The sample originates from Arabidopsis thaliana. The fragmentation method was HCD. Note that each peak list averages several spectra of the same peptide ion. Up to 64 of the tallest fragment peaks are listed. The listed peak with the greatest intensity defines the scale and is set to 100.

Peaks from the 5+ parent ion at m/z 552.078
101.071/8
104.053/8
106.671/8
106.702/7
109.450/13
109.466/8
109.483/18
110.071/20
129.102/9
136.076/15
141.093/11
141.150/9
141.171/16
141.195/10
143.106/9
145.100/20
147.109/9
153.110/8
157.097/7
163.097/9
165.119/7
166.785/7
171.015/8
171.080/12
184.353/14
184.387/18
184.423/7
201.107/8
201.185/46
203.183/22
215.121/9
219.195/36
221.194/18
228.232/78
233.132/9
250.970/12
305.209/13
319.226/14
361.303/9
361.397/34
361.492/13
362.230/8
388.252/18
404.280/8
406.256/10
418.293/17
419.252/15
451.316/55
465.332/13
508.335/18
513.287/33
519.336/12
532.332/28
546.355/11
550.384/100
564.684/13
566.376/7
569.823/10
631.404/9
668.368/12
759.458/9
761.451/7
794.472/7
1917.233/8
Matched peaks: {"451.316": "y1 +K[iTRAQ8plex]", "508.335": "y2 +G", "668.368": "y3 +C[Carbamidomethyl]", "406.256": "b1 +[iTRAQ8plex]-T", "519.336": "b2 +I", "513.287": "b8++", "569.823": "b9++ +I", "104.053": "Imm-M", "110.071": "Imm-H", "305.209": "intact tag"}
Peptide: [iTRAQ8plex]-TIASPGHGIMAMDESNATC[Carbamidomethyl]GK[iTRAQ8plex] (highly likely)
Modifications: an iTRAQ 8-plex tag on the N-terminus, carbamidomethylation on C19 and an iTRAQ 8-plex tag on K21
Chemical formula: C100[13C]14H190N32[15N]2O38S3
Bonds covered: 7 of 20
Residues whose order the peaks leave open: A3-G8, M10-T18